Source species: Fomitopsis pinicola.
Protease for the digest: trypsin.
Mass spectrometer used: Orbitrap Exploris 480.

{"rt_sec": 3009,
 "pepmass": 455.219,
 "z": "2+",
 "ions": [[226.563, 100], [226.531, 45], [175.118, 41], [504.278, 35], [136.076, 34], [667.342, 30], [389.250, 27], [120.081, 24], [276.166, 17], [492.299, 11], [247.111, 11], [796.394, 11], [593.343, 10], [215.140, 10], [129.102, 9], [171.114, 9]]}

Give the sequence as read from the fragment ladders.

Precursor: m/z 455.219; charge: 2+; neutral mass: 908.423 Da.

For the y series, read from the C-terminus and start from water plus a proton (19.018):
y1 175.118: +156.100 = R
y2 276.166: +101.048 = T
y3 389.250: +113.084 = L/I
y4 504.278: +115.028 = D
y5 667.342: +163.064 = Y
From the last y ion to the intact peptide (MH+): 242.09 = a gap that could be N + Q

Together the steps give (242.09 Da)YDLTR, with each open stretch written as its mass. L stands for leucine or isoleucine, which have the same mass.

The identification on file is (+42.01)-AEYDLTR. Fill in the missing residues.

242.09: (+42.01)-AE, 242.090 by calculation
Total: 908.424 Da calculated, 908.423 Da from the precursor.

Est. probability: 0.99
Matched peaks: 136.076 imm(Y), 175.118 y1, 215.140 LT internal, 276.166 y2, 389.250 y3, 504.278 y4, 667.342 y5